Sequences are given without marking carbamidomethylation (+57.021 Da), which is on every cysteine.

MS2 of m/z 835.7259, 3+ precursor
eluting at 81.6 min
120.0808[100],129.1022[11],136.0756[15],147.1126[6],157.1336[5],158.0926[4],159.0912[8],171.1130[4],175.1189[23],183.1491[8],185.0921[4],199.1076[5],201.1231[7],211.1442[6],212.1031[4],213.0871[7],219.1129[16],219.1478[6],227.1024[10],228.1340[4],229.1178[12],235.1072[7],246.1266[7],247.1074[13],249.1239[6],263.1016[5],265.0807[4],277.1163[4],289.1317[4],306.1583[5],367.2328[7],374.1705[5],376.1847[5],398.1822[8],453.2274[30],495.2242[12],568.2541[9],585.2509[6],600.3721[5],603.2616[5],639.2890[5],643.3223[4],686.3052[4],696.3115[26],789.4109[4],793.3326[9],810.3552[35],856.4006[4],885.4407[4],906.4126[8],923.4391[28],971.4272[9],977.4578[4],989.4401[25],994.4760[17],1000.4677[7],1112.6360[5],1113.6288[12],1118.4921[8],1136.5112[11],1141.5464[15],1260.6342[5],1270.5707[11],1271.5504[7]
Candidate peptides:
  (+42.01)-STDKETGLDFVEFALNGADFMR | fairly confident
Formula: C110H165N27O38S | Precursor mass error: +1.2 ppm | Share of listed intensity explained: 71% | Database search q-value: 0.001 | Organism: Treponema denticola | Observed mass: 2504.156 Da | Residues the ladder does not order: S1-E5, T6-D9, V11-E12
Matched peaks: 120.08 (immonium F); 158.09 (y1-NH3); 171.11 (internal-GL); 175.12 (y1); 201.12 (internal-LD-CO); 213.09 (b2-H2O); 219.11 (internal-FA); 228.13 (internal-LN); 229.12 (internal-LD); 235.11 (internal-DF-CO); 249.12 (internal-EF-CO); 263.10 (internal-DF); 277.12 (internal-EF); 289.13 (y2-NH3); 306.16 (y2); 376.18 (internal-LDF); 453.23 (y3); 495.22 (b9 2+); 568.25 (y4); 585.25 (b5-H2O); 603.26 (b5); 639.29 (y5); 686.31 (b6-H2O); 696.31 (y6); 793.33 (y7-NH3); 810.36 (y7); 856.40 (b8-H2O); 906.41 (y8-NH3); 923.44 (y8); 971.43 (b9-H2O); 977.46 (y9-NH3); 989.44 (b9); 994.48 (y9); 1118.49 (b10-H2O); 1136.51 (b10); 1141.55 (y10)

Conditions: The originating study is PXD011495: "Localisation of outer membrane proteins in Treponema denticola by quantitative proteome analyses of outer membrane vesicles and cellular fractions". Species sampled: Treponema denticola ATCC 35405. Conditions of this sample: strain: ATCC 35405. The peptides come from proteins digested with trypsin. Acquired on Q Exactive.